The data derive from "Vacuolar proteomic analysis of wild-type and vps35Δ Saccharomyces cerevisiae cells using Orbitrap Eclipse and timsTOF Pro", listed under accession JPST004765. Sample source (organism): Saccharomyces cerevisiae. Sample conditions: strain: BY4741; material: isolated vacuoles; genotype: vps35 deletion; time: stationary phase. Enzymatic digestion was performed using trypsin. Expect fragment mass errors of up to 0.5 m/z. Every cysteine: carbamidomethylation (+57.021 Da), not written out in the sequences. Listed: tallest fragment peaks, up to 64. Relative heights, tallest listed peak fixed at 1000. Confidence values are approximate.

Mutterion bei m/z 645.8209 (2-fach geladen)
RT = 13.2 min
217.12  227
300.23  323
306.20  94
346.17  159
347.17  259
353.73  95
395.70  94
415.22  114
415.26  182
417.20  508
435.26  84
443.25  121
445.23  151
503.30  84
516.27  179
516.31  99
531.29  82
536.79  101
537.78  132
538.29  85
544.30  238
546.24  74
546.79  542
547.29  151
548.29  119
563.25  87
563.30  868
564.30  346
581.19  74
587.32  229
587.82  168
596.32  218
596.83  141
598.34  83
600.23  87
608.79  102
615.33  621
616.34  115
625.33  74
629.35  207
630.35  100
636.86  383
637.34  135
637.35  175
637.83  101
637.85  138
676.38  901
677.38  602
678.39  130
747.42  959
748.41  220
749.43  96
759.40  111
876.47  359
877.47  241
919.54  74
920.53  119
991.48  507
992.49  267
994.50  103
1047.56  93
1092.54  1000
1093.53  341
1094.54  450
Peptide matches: {"VVTDEAIEQMR": 0.99}
Modifications: none; Molecular formula: C53H91N15O20S; Calculated monoisotopic mass: 1289.6286 Da; Error: -1.0 ppm; Matched intensity: 63%; Backbone bonds with an ion: 8 of 10; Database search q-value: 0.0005; Protein: Adenylosuccinate lyase (ADE13, Q05911); Position in protein: 51-61; Precursor neutral mass: 1289.627 Da; Stretches of unproven order: E8-Q9, M10-R11
Annotated peaks:
ion	m/z
b(3)+	300.23
y(2)+	306.20
b(4)+	415.26
y(3)-NH3+	417.20
a(5)+	516.27
b(5)+	544.30
y(4)-NH3+	546.24
y(9)++	546.79
y(4)+	563.30
y(4)+ M+1	564.30
a(6)+ or y(10)-H2O++	587.32
y(10)++	596.32
b(6)+	615.33
b(6)+ M+1	616.34
parent-H2O++	636.86
y(5)+	676.38
y(6)+	747.42
y(6)+ M+1	748.41
y(7)+	876.47
y(7)+ M+1	877.47
y(8)+	991.48
y(8)+ M+1	992.49
y(9)+	1092.54
y(9)+ M+1	1093.53